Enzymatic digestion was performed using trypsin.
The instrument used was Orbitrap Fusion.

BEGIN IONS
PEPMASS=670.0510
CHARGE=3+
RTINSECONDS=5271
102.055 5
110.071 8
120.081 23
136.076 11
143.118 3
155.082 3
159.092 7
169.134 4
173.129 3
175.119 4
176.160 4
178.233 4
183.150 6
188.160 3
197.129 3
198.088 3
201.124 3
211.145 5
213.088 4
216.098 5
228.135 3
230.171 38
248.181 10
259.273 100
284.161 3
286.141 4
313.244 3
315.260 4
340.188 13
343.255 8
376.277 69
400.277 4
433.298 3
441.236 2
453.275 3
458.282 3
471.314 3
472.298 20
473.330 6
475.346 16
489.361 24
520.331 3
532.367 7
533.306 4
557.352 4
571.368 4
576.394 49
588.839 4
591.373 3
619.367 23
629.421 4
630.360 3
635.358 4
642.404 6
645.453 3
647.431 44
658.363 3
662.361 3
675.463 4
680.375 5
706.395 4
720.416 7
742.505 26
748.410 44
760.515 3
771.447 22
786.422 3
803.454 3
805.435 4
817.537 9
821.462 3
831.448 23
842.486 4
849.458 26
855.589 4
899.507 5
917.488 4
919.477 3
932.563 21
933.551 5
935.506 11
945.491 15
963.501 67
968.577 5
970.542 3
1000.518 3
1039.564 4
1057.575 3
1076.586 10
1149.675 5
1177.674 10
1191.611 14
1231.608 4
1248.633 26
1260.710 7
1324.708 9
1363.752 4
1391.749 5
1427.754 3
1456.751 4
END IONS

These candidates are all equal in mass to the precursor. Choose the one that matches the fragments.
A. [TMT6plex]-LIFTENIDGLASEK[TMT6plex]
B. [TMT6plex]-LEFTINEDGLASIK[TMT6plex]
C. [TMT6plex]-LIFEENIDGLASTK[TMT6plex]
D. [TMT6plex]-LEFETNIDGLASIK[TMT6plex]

D; [TMT6plex]-LEFETNIDGLASIK[TMT6plex]. b and y ions matched in the spectrum: 2 for A, 14 for B, 2 for C and 16 for D.

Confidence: 99%
Peak annotations:
376.277 → y1
489.361 → y2
576.394 → y3
647.431 → y4
760.515 → y5
817.537 → y6
932.563 → y7
343.255 → b1
472.298 → b2
619.367 → b3
748.410 → b4
849.458 → b5
963.501 → b6
1076.586 → b7
1191.611 → b8
1248.633 → b9
629.421 → y4-H2O
742.505 → y5-H2O
831.448 → b5-H2O
945.491 → b6-H2O
1231.608 → b9-NH3
315.260 → a1
591.373 → a3
720.416 → a4
821.462 → a5
935.506 → a6
173.129 → int(SI-CO)
198.088 → int(TN-H2O)
201.124 → int(SI)
216.098 → int(TN)
228.135 → int(NI)
286.141 → int(IDG)
102.055 → imm. E
120.081 → imm. F
230.171 → whole tag